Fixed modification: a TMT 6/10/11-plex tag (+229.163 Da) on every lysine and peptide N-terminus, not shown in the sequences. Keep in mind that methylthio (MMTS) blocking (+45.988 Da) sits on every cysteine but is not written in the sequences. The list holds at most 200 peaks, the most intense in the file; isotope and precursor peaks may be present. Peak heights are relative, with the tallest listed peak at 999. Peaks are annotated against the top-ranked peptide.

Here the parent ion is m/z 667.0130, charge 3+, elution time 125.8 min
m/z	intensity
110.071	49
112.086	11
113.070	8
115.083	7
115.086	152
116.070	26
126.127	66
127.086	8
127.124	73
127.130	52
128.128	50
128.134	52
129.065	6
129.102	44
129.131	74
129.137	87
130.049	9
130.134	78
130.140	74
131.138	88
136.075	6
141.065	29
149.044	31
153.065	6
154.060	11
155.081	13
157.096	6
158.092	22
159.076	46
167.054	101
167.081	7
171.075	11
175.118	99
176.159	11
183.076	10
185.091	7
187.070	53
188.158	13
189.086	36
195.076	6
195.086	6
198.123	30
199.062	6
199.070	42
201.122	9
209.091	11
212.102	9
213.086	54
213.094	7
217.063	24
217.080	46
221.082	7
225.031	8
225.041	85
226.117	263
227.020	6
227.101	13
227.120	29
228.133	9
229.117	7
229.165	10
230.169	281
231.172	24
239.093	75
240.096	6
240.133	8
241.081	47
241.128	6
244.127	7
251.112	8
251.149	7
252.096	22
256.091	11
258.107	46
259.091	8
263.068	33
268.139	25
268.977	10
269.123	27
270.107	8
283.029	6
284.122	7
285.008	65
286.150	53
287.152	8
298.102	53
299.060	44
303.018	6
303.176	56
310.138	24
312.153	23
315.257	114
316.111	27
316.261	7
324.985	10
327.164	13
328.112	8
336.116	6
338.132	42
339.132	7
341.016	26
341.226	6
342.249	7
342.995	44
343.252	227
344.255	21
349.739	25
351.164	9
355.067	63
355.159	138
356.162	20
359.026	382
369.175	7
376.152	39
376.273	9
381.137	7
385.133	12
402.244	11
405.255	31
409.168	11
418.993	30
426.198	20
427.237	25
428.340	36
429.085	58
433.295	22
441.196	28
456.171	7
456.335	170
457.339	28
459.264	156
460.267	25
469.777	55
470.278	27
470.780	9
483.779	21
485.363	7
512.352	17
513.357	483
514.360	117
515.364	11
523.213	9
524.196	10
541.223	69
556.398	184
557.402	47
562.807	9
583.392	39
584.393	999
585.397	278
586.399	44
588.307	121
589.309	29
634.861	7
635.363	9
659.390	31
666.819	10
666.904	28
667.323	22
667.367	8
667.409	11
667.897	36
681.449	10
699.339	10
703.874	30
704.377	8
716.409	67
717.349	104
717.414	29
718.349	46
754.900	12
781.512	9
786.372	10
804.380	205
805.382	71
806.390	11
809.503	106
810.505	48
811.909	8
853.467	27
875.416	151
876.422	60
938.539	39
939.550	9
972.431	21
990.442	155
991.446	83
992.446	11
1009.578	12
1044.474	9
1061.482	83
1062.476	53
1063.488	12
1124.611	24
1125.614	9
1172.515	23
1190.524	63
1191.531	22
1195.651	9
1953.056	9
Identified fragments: 175.118 y1, 303.176 y2, 402.244 y3, 459.264 y4, 588.307 y5, 717.349 y6, 804.380 y7, 875.416 y8, 990.442 y9, 1061.482 y10, 1190.524 y11, 343.252 b1, 456.335 b2, 513.357 b3, 584.393 b4, 681.449 b5, 809.503 b6, 938.539 b7, 1009.578 b8, 1124.611 b9, 1195.651 b10, 158.092 y1-NH3, 286.150 y2-NH3, 699.339 y6-H2O, 786.372 y7-H2O, 972.431 y9-H2O, 1172.515 y11-H2O, 315.257 a1, 428.340 a2, 485.363 a3, 556.398 a4, 781.512 a6, 129.065 int GA, 129.102 int GV-CO, 141.065 int AS-H2O, 157.096 int GV, 159.076 int AS, 187.070 int AD, 189.086 int SE-CO, 198.123 int PQ-CO, 199.070 int SE-H2O, 217.080 int SE, 226.117 int PQ, 228.133 int VQ, 240.096 int QE-H2O, 241.081 int EE-H2O, 258.107 int QE, 259.091 int EE, 298.102 int EAD-H2O, 316.111 int EAD, 355.159 int PQE, 426.198 int APQE, 541.223 int PQEAD, 112.086 Imm-R-NH3, 230.169 whole tag, 126.127 tag reporter, 127.124 tag reporter, 127.130 tag reporter, 128.128 tag reporter, 128.134 tag reporter, 129.131 tag reporter, 129.137 tag reporter, 130.134 tag reporter, 130.140 tag reporter, 131.138 tag reporter, 227.120 int PQ 13C, 231.172 whole tag 13C, 287.152 y2-NH3 13C, 316.261 a1 13C, 344.255 b1 13C, 356.162 int PQE 13C, 457.339 b2 13C, 460.267 y4 13C, 514.360 b3 13C, 515.364 b3 13C2, 557.402 a4 13C, 585.397 b4 13C, 586.399 b4 13C2, 589.309 y5 13C, 718.349 y6 13C, 805.382 y7 13C, 806.390 y7 13C2, 810.505 b6 13C, 876.422 y8 13C, 939.550 b7 13C, 991.446 y9 13C, 992.446 y9 13C2, 1062.476 y10 13C, 1063.488 y10 13C2, 1125.614 b9 13C, 1191.531 y11 13C
Possible peptides:
1. LLGAPQEADASEEGVQR, 99%
Theoretical neutral mass: 1998.0221 Da | Explained intensity: 72% | Bonds covered: 16 of 16 | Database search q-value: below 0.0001 | Source protein: Cystatin-C (Cst3, P14841) | Precursor neutral mass: 1998.017 Da

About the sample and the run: The study's record names Mus musculus and Rattus norvegicus. Protein cleavage by trypsin. Source instrument: Q Exactive HF.